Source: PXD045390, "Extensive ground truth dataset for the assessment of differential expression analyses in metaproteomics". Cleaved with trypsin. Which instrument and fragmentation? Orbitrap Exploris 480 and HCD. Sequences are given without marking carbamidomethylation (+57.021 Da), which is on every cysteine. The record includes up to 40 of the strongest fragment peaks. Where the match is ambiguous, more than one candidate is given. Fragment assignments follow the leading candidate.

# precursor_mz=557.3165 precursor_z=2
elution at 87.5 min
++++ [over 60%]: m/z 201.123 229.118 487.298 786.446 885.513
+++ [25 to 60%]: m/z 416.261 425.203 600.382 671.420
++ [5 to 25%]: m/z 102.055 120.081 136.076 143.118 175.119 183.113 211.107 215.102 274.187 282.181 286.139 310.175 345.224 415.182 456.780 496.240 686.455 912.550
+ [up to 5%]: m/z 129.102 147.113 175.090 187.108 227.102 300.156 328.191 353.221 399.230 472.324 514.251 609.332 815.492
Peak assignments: 175.119 -> y1, 274.187 -> y2, 345.224 -> y3, 416.261 -> y4, 487.298 -> y5, 600.382 -> y6, 671.420 -> y7, 786.446 -> y8, 885.513 -> y9, 229.118 -> b2, 514.251 -> b5, 399.230 -> y4-NH3, 211.107 -> b2-H2O, 310.175 -> b3-H2O, 425.203 -> b4-H2O, 496.240 -> b5-H2O, 102.055 -> a1, 201.123 -> a2, 187.108 -> internal VD-CO, 215.102 -> internal VD, 286.139 -> internal VDA, 300.156 -> internal DAL
Leading candidate: EVVDALAAAVR
Confidence: almost certain
Modified residues: none
Calculated mass: 1112.6190 Da
Explained intensity: 85%
Measured neutral mass: 1112.618 Da
Order not fixed by the main ion series: E1-V2
Probable co-eluting peptide: MAPETLALIR (2+), giving 472.324 -> y4, 686.455 -> y6, 815.492 -> y7, 912.550 -> y8